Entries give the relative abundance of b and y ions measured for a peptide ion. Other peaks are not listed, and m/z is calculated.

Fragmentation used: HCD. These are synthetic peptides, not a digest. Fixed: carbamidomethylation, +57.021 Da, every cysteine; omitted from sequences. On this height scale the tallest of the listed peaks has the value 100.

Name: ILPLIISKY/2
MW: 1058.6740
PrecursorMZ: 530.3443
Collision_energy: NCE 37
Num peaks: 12
182.08 15 y1
227.18 36 b2
310.18 28 y2
324.23 100 b3
397.21 49 y3
417.26 28 y7(2+)
437.31 26 b4
510.29 37 y4
550.40 2 b5
623.38 51 y5
736.46 21 y6
833.51 33 y7

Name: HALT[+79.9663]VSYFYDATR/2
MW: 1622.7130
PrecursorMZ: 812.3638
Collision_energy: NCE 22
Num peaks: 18
175.12 6 y1
209.10 46 b2
322.19 18 b3
347.20 19 y3
503.20 11 b4
602.27 35 b5
625.29 10 y5
689.30 14 b6
772.36 30 y6
852.37 10 b7
935.43 25 y7
999.43 10 b8
1022.46 100 y8
1121.53 31 y9
1162.50 7 b9
1277.52 9 b10
1302.54 10 y10
1415.62 23 y11

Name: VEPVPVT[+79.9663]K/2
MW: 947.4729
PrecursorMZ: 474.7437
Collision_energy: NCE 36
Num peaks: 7
147.11 11 y1
229.12 63 b2
326.17 3 b3
328.13 7 y2
425.24 2 b4
524.25 100 y4
720.37 16 y6

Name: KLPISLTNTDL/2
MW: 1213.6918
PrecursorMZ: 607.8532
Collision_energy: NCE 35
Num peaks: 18
132.10 100 y1
242.19 70 b2
247.13 97 y2
339.24 8 b3
348.18 22 y3
377.25 3 b7(2+)
452.32 43 b4
462.22 5 y4
484.79 5 b9(2+)
539.36 19 b5
563.27 5 y5
652.44 38 b6
753.49 30 b7
763.38 5 y7
867.53 41 b8
968.58 16 b9
973.52 14 y9
1083.60 46 b10